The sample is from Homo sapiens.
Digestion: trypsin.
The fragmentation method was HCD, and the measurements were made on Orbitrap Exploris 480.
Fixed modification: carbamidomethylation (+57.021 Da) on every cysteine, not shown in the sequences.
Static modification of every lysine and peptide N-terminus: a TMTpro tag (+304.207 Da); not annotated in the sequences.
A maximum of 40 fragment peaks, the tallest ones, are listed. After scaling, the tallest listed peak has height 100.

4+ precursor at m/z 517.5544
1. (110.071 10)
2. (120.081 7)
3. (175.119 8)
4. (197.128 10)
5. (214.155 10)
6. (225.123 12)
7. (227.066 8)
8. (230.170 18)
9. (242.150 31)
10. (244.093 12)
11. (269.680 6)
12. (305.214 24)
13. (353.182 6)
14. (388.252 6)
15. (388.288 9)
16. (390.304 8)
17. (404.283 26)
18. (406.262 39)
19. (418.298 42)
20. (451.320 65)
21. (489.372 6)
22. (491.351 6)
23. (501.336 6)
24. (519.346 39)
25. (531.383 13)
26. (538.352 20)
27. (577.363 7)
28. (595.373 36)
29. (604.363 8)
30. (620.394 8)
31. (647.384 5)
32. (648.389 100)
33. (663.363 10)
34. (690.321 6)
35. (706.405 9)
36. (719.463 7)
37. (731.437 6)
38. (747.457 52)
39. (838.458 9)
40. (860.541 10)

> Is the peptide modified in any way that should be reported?
No, none to report.

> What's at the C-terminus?
Residue: lysine (K).

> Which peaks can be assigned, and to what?
- y1 +K, 451.320
- y2 +S, 538.352
- y2(2+), 269.680
- y3 +G, 595.373
- y5 +DQ, 838.458
- b1 +T, 406.262
- b2 +I, 519.346
- b3 +E, 648.389
- b4 +V, 747.457
- b5 +L, 860.541
- y3-H2O, 577.363
- y4-NH3, 706.405
- b2-H2O, 501.336
- a2, 491.351
- a3, 620.394
- a4, 719.463
- int LQ-CO, 214.155
- int LQ, 242.150
- int QD, 244.093
- cleaved tag, 305.214

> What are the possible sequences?
* TIEVLQLQDQGSK [confident]

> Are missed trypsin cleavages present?
No.